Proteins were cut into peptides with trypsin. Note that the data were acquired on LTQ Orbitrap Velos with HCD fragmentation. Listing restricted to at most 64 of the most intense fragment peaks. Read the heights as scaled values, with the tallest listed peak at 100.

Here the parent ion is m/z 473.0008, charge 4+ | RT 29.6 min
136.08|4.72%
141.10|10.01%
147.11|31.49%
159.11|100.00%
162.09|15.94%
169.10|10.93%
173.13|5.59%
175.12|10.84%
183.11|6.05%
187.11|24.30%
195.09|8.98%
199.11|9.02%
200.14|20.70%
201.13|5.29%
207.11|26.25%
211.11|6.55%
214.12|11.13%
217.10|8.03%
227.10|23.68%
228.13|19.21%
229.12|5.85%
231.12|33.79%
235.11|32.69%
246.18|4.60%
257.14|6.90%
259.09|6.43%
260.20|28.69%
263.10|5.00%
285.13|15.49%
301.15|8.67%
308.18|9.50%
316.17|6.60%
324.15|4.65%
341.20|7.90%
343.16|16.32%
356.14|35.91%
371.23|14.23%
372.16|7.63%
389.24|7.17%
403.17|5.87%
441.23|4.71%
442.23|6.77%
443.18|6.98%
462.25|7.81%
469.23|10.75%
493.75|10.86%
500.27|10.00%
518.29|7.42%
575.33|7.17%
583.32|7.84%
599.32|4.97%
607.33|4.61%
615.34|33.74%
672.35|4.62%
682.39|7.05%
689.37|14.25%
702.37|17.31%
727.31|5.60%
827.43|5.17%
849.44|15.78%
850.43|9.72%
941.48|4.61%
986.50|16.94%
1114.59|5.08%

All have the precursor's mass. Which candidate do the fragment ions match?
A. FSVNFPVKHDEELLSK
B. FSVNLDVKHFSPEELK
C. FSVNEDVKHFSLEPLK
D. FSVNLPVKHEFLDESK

Answer: B (FSVNLDVKHFSPEELK). Totals of matched b and y ions: 3 for A, 13 for B, 3 for C and 2 for D.

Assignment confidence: very strong
Annotated peaks: 147.11 [y1], 207.11 [a2], 217.10 [b2-H2O], 235.11 [b2], 260.20 [y2], 301.15 [int. SVN], 308.18 [y5(2+)], 316.17 [b3-H2O], 343.16 [int. NLD], 356.14 [int. PEE], 371.23 [y3-H2O], 389.24 [y3], 442.23 [int. VNLD], 443.18 [int. SPEE], 493.75 [y8(2+)], 500.27 [y4-H2O], 518.29 [y4], 607.33 [y10(2+)], 615.34 [y5], 702.37 [y6], 849.44 [y7], 986.50 [y8], 1114.59 [y9]